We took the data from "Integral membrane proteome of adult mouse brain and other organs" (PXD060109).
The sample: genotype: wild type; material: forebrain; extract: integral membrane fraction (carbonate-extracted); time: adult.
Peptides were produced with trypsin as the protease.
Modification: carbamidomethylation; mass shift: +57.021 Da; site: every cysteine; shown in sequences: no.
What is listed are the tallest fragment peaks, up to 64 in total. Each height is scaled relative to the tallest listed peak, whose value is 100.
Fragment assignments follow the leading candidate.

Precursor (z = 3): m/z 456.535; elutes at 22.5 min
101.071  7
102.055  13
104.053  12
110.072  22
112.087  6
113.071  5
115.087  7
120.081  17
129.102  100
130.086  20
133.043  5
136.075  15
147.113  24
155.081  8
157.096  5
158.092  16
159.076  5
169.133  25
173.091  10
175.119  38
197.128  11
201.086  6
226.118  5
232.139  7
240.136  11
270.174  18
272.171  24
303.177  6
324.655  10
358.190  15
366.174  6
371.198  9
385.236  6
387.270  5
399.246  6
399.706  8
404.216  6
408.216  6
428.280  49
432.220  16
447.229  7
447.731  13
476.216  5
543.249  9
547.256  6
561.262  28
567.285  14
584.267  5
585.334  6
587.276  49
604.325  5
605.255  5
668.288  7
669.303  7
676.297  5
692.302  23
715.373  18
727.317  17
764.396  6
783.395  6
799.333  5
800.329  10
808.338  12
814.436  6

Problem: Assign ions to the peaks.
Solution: [(101.071, "Q immonium"), (102.055, "E immonium"), (104.053, "M immonium"), (112.087, "R-NH3 immonium"), (158.092, "y1-NH3"), (173.091, "a2"), (175.119, "y1"), (201.086, "b2"), (432.220, "y3"), (476.216, "b4"), (543.249, "y4-H2O"), (561.262, "y4"), (584.267, "y9^2+"), (605.255, "b5"), (676.297, "b6"), (692.302, "y5")]

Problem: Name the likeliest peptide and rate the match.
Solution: AEKM(ox)EAMEQER
Certainty: 99%

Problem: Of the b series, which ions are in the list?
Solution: b2, b4, b5 and b6.